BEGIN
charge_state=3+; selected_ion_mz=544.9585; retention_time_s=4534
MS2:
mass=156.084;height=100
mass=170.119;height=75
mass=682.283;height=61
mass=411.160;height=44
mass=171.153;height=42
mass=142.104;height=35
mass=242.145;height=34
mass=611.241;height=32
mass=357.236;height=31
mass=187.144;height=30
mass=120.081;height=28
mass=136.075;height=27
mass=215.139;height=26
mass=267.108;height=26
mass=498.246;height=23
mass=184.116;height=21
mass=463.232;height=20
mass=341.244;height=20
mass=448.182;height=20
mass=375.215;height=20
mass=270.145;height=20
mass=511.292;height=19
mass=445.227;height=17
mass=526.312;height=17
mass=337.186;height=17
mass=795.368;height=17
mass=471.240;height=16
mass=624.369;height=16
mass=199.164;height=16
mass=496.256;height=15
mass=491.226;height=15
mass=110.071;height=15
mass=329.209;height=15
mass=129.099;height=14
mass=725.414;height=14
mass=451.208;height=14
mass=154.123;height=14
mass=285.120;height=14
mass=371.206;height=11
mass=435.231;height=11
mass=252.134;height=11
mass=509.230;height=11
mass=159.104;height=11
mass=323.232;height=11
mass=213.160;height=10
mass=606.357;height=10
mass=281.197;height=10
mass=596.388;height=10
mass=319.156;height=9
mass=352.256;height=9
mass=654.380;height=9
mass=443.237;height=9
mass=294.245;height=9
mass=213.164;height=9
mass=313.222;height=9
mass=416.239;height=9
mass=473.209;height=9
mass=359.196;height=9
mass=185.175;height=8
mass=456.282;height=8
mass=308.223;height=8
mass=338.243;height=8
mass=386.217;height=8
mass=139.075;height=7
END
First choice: ITPATLGALIAYYEH, probability 99%
PTMs: none; Molecular formula: C77H117N17O22; Calculated mass: 1631.8559 Da; Bond coverage: 8 of 14; Observed mass: 1631.854 Da; Order not shown by the fragments: I1-T2, P3-G7, E14-H15
Fragment annotation:
y2 +EH 285.120
y3 +Y 448.182
y4 +Y 611.241
y5 +A 682.283
y6 +I 795.368
b2 +IT 215.139
b7 654.380
b8 +A 725.414
y2-H2O 267.108
a2 187.144
internal TPA-H2O 252.134
internal TPA 270.145
imm(H) 110.071
imm(Y) 136.075

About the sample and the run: Proteolysis was carried out with trypsin.